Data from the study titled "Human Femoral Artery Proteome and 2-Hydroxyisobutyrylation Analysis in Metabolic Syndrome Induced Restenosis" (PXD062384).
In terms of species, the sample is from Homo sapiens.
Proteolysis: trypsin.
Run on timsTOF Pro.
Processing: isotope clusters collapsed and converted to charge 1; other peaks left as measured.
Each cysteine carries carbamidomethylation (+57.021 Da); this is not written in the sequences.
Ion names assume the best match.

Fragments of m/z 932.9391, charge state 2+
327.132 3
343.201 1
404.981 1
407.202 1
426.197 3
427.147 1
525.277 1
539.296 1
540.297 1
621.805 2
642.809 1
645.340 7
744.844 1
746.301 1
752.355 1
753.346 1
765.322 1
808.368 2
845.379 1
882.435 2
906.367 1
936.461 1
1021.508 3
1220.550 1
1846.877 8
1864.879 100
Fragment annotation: 645.340 [y5] | 746.301 [b6] | 845.379 [b7] | 1220.550 [b10] | 752.355 [y12-H2O^2] | 1864.879 [p]
Top candidate: TLEQCNVCSKPIMER, 60%
Measured neutral mass: 1863.864 Da